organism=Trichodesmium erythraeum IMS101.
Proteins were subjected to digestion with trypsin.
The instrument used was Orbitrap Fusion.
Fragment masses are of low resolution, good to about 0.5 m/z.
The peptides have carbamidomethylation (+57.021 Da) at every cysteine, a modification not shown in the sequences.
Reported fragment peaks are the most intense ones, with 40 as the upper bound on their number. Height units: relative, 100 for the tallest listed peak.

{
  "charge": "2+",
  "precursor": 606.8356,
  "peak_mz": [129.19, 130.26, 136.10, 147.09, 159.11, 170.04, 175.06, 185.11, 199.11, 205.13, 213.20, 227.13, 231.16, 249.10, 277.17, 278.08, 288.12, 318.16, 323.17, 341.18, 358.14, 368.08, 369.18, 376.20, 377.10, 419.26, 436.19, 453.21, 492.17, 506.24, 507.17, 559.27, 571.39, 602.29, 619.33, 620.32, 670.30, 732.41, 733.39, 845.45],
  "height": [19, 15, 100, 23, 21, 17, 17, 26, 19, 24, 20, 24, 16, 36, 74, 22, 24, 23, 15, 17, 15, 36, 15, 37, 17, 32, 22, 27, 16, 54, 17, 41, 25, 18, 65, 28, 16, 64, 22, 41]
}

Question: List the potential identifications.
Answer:
- FGYLLLSTGNK	99%

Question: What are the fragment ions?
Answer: {"136.10": "imm. Y", "619.33": "y6", "732.41": "y7", "506.24": "y5", "845.45": "y8", "368.08": "b3", "419.26": "y4", "620.32": "y6+i", "453.21": "a4", "205.13": "b2", "318.16": "y3", "147.09": "y1", "733.39": "y7+i", "602.29": "y6-17", "507.17": "y5+i"}

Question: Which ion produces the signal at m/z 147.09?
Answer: m/z 147.09 corresponds to y1, i.e. the last residue (K), charge 1+.

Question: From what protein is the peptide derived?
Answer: Glutamine-dependent NAD(+) synthetase (nadE, Q113T9), residues 413 to 423.

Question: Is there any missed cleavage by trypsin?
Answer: None present.

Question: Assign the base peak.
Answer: The peak at m/z 136.10 is imm. Y: the immonium ion of tyrosine.